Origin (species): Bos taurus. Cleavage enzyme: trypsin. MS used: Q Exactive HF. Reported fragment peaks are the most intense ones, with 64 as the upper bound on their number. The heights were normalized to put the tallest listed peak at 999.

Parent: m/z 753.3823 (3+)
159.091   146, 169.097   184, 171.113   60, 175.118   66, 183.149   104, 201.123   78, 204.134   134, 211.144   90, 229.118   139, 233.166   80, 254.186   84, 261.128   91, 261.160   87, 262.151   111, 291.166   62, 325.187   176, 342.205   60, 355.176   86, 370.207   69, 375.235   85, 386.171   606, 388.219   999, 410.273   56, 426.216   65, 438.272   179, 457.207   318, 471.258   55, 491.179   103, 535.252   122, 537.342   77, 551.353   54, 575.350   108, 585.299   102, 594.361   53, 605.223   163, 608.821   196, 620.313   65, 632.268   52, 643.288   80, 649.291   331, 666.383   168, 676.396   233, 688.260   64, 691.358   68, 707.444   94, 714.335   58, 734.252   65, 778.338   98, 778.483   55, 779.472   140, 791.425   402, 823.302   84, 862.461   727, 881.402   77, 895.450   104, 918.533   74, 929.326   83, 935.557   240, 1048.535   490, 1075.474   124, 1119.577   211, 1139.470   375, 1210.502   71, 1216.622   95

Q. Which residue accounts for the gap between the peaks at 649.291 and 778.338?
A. Here the gap is 129.047, a match for glutamate (E) with its residue mass of 129.043.

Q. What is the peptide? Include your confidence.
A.
* LDLPINIVGLAPLC[Trioxidation]ENM[Oxidation]PSGK (prob. 90%)

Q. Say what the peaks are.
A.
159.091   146 unassigned, 169.097   184 unassigned, 171.113   60 unassigned, 175.118   66 unassigned, 183.149   104 unassigned, 201.123   78 a2, 204.134   134 y2, 211.144   90 unassigned, 229.118   139 b2, 233.166   80 unassigned, 254.186   84 unassigned, 261.128   91 unassigned, 261.160   87 unassigned, 262.151   111 unassigned, 291.166   62 y3, 325.187   176 int PIN, 342.205   60 b3, 355.176   86 unassigned, 370.207   69 y4-H2O, 375.235   85 unassigned, 386.171   606 unassigned, 388.219   999 y4, 410.273   56 unassigned, 426.216   65 unassigned, 438.272   179 int LPIN, 457.207   318 unassigned, 471.258   55 y5-CH4SO, 491.179   103 int PLC[Trioxidation]E, 535.252   122 y5, 537.342   77 int PINIV, 551.353   54 unassigned, 575.350   108 unassigned, 585.299   102 y6-CH4SO, 594.361   53 int PINIVG, 605.223   163 int PLC[Trioxidation]EN, 608.821   196 unassigned, 620.313   65 unassigned, 632.268   52 y6-NH3, 643.288   80 unassigned, 649.291   331 y6, 666.383   168 b6, 676.396   233 unassigned, 688.260   64 unassigned, 691.358   68 unassigned, 707.444   94 unassigned, 714.335   58 unassigned, 734.252   65 unassigned, 778.338   98 y7, 778.483   55 unassigned, 779.472   140 b7, 791.425   402 unassigned, 823.302   84 unassigned, 862.461   727 unassigned, 881.402   77 unassigned, 895.450   104 unassigned, 918.533   74 b9-NH3, 929.326   83 y8, 935.557   240 b9, 1048.535   490 unassigned, 1075.474   124 y10-CH4SO, 1119.577   211 unassigned, 1139.470   375 y10, 1210.502   71 y11, 1216.622   95 unassigned

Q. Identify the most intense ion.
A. Ion: y4. m/z: 388.219. Corresponds to the last 4 residues (PSGK), charge 1+.